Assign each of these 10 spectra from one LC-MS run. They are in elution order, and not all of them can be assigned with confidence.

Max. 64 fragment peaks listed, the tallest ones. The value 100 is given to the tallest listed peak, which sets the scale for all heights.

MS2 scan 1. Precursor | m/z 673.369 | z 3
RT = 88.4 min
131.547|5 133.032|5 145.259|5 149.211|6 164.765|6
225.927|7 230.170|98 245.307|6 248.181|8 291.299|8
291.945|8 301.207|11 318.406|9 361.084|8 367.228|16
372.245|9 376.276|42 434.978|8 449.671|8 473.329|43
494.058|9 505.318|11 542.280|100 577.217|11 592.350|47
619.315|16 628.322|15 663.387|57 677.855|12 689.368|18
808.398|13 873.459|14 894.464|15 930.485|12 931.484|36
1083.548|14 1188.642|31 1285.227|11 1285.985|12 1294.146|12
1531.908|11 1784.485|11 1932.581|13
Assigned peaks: cleaved tag (230.170), b1 (367.228), y1 (376.276), y2 (505.318), b8^2 (542.280), y3 (592.350), b10-H2O^2 (619.315), b10^2 (628.322), y4 (663.387), b11^2 (677.855), b8 (1083.548)
Peptide: [+229.1629]-HYRGPAGDATVASEK[+229.1629] with an M+1 precursor
Match probability: 0.99
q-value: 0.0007; Species: Homo sapiens; Neutral mass: 2017.085 Da (M+1 peak)

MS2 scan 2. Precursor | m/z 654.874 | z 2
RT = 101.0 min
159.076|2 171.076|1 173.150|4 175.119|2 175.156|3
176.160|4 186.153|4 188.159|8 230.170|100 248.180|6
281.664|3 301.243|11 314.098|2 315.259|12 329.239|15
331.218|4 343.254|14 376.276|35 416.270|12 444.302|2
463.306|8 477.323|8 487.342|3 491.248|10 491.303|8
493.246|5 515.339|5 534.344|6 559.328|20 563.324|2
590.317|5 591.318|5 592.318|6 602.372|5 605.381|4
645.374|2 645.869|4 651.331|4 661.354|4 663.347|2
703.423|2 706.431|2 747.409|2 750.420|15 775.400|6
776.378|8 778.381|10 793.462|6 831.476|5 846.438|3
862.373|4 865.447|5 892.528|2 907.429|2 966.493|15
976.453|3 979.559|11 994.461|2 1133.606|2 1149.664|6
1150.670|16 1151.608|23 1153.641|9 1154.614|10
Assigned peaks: cleaved tag (230.170), a1 (315.259), b1 (343.254), y1 (376.276), b2 (444.302), y2 (463.306), y3 (534.344), b3 (559.328), y4-H2O (645.374), precursor-H2O^2 (645.869), a5 (747.409), y5 (750.420), b5 (775.400), b6 (846.438), y6 (865.447), y7 (966.493)
Peptide: [+229.1629]-ITDSEASK[+229.1629]
Match probability: 0.99
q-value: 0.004; Species: Homo sapiens; Neutral mass: 1307.733 Da

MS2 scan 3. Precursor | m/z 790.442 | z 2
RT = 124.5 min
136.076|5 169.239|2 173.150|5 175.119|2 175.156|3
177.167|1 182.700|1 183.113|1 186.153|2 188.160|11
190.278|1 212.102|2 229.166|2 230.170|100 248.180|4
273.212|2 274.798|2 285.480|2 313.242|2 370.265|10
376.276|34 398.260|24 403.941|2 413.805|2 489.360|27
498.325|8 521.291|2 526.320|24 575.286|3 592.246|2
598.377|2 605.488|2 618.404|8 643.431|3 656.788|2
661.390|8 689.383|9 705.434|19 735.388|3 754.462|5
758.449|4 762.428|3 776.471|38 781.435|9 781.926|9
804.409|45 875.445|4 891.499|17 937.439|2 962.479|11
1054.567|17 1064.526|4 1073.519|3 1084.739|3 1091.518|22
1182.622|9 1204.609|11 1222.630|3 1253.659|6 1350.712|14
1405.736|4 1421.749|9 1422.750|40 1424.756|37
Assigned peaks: imm Y (136.076), cleaved tag (230.170), a2 (370.265), y1 (376.276), b2 (398.260), y2 (489.360), a3 (498.325), b3 (526.320), y3 (618.404), a4 (661.390), b4 (689.383), y4 (705.434), y5 (776.471), precursor-H2O^2 (781.435), precursor-NH3^2 (781.926), b5 (804.409), b6 (875.445), y6 (891.499), b7 (962.479), y7 (1054.567), b8-H2O (1073.519), b8 (1091.518), y8 (1182.622), b9 (1204.609), y9 (1253.659)
Peptide: [+229.1629]-PAQYDASELK[+229.1629]
Match probability: 0.99
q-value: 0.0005; Neutral mass: 1578.869 Da

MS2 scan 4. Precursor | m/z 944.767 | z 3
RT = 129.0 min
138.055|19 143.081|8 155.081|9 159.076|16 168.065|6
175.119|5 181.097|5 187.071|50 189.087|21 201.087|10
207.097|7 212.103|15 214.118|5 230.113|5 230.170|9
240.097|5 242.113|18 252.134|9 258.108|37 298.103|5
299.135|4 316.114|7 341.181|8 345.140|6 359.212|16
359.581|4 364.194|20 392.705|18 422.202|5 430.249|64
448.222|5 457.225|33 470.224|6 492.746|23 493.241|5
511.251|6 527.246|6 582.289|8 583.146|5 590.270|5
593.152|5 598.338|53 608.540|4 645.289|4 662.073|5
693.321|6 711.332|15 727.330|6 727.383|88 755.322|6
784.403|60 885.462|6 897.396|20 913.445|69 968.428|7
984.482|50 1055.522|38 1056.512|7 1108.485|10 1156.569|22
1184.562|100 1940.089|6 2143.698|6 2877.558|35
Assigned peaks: int AA (143.081), int PG (155.081), int AS (159.076), int EG (187.071), y2-H2O (189.087), int AE (201.087), y2 (207.097), int AAS-H2O (212.103), int AAS (230.113), cleaved tag (230.170), int AEG-H2O (240.097), int PGS (242.113), int AEG (258.108), int EGE-H2O (298.103), int EGE (316.114), int PTAA (341.181), b1 (359.212), b2 (430.249), int PTAAE (470.224), int PGSPTA (511.251), int PTAAEG (527.246), b4 (598.338), b5 (727.383), b6 (784.403), b7 (913.445), b8 (984.482), b9 (1055.522), a10 (1156.569), b10 (1184.562)
Peptide: [+229.1629]-EAPAEGEAAEPGSPTAAEGEAASAASSTS
Match probability: 0.90
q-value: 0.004; Species: Homo sapiens; Neutral mass: 2831.279 Da

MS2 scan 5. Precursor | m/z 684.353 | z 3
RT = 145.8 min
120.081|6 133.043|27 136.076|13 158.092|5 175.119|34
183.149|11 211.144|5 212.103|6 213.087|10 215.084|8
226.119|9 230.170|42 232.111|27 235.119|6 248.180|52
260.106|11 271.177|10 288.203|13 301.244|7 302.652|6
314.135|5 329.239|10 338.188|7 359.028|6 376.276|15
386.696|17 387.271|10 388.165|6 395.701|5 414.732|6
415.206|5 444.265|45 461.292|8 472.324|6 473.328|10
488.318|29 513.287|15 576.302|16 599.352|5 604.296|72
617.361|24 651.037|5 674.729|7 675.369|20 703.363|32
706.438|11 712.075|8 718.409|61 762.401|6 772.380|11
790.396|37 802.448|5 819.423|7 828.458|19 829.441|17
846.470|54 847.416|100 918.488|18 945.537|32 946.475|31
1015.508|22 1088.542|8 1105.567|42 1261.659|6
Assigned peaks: imm C(cam) (133.043), y1-NH3 (158.092), y1 (175.119), cleaved tag (230.170), int C[+57.0215]V-CO (232.111), int C[+57.0215]V (260.106), y2-NH3 (271.177), y2 (288.203), a1 (301.244), b1 (329.239), y3 (387.271), int C[+57.0215]VQ (388.165), y7-H2O^2 (414.732), b2 (444.265), y4 (488.318), a3 (576.302), y5-H2O (599.352), b3 (604.296), y5 (617.361), a4 (675.369), b4 (703.363), y6 (718.409), a5 (762.401), b5-H2O (772.380), b5 (790.396), a6 (819.423), y7-H2O (828.458), y7-NH3 (829.441), y7 (846.470), b6 (847.416), y8 (945.537), y9-NH3 (1088.542), y9 (1105.567), y11 (1261.659)
Peptide: [+229.1629]-VDC[+57.0215]VSGVC[+57.0215]VQTETVLR
Match probability: 0.99
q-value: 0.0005; Species: Homo sapiens; Neutral mass: 2050.037 Da

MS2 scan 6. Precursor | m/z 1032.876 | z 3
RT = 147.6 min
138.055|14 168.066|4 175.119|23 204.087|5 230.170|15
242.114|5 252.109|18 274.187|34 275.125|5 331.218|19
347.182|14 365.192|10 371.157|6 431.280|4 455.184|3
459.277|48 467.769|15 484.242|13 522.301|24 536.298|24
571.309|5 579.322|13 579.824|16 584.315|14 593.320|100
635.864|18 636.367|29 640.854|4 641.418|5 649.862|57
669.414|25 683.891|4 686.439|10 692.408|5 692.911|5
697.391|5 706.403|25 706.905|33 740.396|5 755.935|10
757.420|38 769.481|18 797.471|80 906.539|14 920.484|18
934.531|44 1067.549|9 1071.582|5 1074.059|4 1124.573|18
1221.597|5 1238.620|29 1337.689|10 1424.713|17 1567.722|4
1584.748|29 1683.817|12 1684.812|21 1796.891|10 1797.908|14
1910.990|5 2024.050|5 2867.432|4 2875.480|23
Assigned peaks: y1 (175.119), cleaved tag (230.170), int PGS (242.114), int HN (252.109), y2 (274.187), int HH (275.125), b1 (331.218), int HNL (365.192), a2 (431.280), b2 (459.277), b6^2 (467.769), int PGSIE (484.242), b7^2 (536.298), b8-H2O^2 (584.315), b8^2 (593.320), b9-H2O^2 (640.854), a4 (641.418), b9^2 (649.862), b4 (669.414), b10^2 (706.403), b10^2+i (706.905), y7-NH3 (740.396), b11^2 (755.935), y7 (757.420), a5 (769.481), b5 (797.471), a6 (906.539), y8 (920.484), b6 (934.531), y9 (1067.549), b7 (1071.582), y10 (1124.573), y11-NH3 (1221.597), y11 (1238.620), y12 (1337.689), y13 (1424.713), y14-NH3 (1567.722), y14 (1584.748), y15 (1683.817), y15+i (1684.812), y16 (1796.891), y16+i (1797.908)
Peptide: [+229.1629]-TQPLQHHNLLVC[+57.0215]SVNGFYPGSIEVR with an M+2 precursor
Match probability: 0.99
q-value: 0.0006; Species: Homo sapiens; Neutral mass: 3095.606 Da (M+2 peak)

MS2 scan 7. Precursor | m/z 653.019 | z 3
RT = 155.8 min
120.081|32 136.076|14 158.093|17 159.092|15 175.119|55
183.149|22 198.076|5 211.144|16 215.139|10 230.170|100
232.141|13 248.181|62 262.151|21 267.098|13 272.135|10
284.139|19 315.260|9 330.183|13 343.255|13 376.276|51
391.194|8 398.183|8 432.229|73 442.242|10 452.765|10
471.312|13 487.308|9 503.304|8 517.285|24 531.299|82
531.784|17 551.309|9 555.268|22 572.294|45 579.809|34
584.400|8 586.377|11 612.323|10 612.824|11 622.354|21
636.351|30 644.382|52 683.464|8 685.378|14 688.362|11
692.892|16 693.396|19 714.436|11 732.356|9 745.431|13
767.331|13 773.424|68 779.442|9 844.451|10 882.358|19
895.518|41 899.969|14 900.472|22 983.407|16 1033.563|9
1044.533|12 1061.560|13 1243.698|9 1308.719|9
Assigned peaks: imm F (120.081), y1-NH3 (158.093), imm W (159.092), y1 (175.119), cleaved tag (230.170), y2-NH3 (272.135), int PWN (398.183), y4-NH3 (555.268), y4 (572.294), b9^2 (579.809), b10^2 (636.351), y5 (685.378), b4-NH3 (688.362), b11^2 (692.892), b11^2+i (693.396), b6-NH3 (844.451), y7 (895.518), a8 (1033.563), b8-NH3 (1044.533), b8 (1061.560)
Peptide: [+229.1629]-FDRGVGAEPLLPWNR with an M+1 precursor
Match probability: 0.40
Neutral mass: 1956.035 Da (M+1 peak)

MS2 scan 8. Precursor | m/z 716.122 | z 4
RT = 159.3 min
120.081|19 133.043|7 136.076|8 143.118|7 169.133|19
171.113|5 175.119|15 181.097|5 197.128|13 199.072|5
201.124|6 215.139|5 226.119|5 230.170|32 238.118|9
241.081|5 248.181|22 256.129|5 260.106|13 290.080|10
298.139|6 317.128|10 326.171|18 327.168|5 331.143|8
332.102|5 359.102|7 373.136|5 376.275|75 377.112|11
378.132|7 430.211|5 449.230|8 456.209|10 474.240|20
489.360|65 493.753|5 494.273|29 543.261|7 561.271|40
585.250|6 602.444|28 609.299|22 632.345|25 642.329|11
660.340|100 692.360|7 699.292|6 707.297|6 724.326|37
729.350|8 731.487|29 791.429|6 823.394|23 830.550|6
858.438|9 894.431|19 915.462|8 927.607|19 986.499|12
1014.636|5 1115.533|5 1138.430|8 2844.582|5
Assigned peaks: imm C(cam) (133.043), int VP-CO (169.133), int VP (197.128), cleaved tag (230.170), int PTG-H2O (238.118), int PTG (256.129), int VC[+57.0215] (260.106), int C[+57.0215]E (290.080), int PVE (326.171), int PTGA (327.168), int C[+57.0215]ES-H2O (359.102), int EEN (373.136), y1 (376.275), int C[+57.0215]ES (377.112), int PTGAE (456.209), b2 (474.240), y2 (489.360), b3-H2O (543.261), b3 (561.271), int PTGAEE (585.250), y3 (602.444), a4 (632.345), b4-H2O (642.329), b4 (660.340), y4 (731.487), y5 (830.550), b6 (858.438), b7 (915.462), y6 (927.607), b8 (986.499), y7 (1014.636), b9 (1115.533)
Peptide: [+229.1629]-EDSVPTGAEENVVC[+57.0215]ESPVEIIK[+229.1629] with an M+2 precursor
Match probability: 0.95
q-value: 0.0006; Species: Homo sapiens; Neutral mass: 2860.459 Da (M+2 peak)

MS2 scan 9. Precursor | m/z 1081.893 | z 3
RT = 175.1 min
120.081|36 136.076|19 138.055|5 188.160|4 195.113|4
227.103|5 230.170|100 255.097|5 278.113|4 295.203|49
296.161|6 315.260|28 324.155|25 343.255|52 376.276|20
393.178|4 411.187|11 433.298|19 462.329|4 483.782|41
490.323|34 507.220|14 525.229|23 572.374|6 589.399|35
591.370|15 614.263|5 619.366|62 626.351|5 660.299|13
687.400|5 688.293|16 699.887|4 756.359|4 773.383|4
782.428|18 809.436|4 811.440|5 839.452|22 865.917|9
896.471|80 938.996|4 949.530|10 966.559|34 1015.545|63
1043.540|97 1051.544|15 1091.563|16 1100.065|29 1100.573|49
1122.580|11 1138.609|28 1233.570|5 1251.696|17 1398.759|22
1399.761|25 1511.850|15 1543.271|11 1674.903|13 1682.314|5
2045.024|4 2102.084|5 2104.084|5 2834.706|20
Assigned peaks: imm F (120.081), imm Y (136.076), int PP (195.113), int PE (227.103), cleaved tag (230.170), int NY (278.113), y3^2 (295.203), a1 (315.260), int PPE (324.155), b1 (343.255), y1 (376.276), int PPES (411.187), y2 (433.298), a2 (462.329), y6^2 (483.782), b2 (490.323), int PPESN (525.229), y3-NH3 (572.374), y3 (589.399), a3 (591.370), b3 (619.366), y9^2 (626.351), y4-NH3 (687.400), int PPESNY (688.293), y10^2 (699.887), b4 (782.428), b5 (839.452), b6 (896.471), y6-NH3 (949.530), y6 (966.559), a7 (1015.545), b7 (1043.540), y16^2 (1051.544), y17-NH3^2 (1091.563), y17^2 (1100.065), y17^2+i (1100.573), b8-H2O (1122.580), y8 (1138.609), y9 (1251.696), y10 (1398.759), y10+i (1399.761), y11 (1511.850), y12 (1674.903), y16 (2102.084), b16 (2104.084)
Peptide: [+229.1629]-LFEYGGFPPESNYLFLGDYVDRGK[+229.1629] with an M+2 precursor
Match probability: 0.99
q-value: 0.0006; Neutral mass: 3242.657 Da (M+2 peak)

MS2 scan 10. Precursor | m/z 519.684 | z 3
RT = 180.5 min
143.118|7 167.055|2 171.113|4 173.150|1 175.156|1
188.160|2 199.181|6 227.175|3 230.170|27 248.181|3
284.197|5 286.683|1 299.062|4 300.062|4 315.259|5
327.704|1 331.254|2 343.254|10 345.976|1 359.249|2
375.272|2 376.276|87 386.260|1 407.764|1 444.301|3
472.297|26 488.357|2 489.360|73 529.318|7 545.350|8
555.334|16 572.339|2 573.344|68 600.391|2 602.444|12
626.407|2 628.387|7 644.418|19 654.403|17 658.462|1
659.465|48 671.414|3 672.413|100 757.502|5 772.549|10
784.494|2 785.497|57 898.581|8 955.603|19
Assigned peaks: int LG-CO (143.118), int LG (171.113), int IL-CO (199.181), int IL (227.175), cleaved tag (230.170), int ILG (284.197), a1 (315.259), b1 (343.254), y1-NH3 (359.249), y1 (376.276), a2 (444.301), b2 (472.297), y2 (489.360), a3 (545.350), b3-H2O (555.334), b3 (573.344), y3 (602.444), a4 (644.418), b4-H2O (654.403), y4 (659.465), b4 (672.413), a5 (757.502), y5 (772.549), b5 (785.497), b6 (898.581), b7 (955.603)
Peptide: [+229.1629]-LETVILGLLK[+229.1629]
Match probability: 0.99
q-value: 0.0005; Neutral mass: 1556.030 Da

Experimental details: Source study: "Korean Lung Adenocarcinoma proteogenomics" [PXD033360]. The sample was taken from Homo sapiens. Sample details: material: lung tissue; clinical group: never-smoker lung adenocarcinoma without EGFR or ALK alteration; extract: tryptic peptides, high-pH reversed-phase fraction, global proteome; fraction: 9. The proteins were cleaved with trypsin. The peptide ions were fragmented by HCD; the mass spectrometer was Q Exactive.